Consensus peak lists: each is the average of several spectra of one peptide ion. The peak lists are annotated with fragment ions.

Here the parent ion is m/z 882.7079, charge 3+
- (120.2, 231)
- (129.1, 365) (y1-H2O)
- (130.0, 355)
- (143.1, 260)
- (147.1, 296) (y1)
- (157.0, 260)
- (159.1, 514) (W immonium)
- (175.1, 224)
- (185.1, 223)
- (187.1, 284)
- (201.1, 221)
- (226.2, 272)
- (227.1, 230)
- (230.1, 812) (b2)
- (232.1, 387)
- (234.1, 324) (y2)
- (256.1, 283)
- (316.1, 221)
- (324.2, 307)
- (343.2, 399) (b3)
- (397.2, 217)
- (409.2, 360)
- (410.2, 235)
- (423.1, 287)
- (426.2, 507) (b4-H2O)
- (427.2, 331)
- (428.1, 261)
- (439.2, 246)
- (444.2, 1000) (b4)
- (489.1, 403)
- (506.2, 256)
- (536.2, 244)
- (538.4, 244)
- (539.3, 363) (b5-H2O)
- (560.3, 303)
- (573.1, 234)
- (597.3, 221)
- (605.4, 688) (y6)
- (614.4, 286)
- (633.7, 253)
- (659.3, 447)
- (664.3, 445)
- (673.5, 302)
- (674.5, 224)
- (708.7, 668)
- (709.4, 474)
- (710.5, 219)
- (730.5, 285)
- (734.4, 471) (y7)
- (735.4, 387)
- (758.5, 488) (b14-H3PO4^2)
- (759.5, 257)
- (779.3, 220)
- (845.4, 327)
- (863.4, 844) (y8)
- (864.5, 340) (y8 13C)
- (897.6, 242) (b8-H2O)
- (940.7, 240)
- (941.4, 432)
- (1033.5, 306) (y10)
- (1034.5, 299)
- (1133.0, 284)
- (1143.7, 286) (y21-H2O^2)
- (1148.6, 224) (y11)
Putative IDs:
1. DNLTLWTADS[Phospho]ATEDGIEEGNEASK, probability 0.50
2. DNLTLWTADSAT[Phospho]EDGIEEGNEASK, probability 0.20
3. DNLTLWT[Phospho]ADSATEDGIEEGNEASK, probability 0.20
Positional isomers that this scan does not fully resolve.

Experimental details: This sample is of Zea mays origin. Fragmentation = HCD. Fragments were measured at unit resolution, so match them within 0.5 m/z.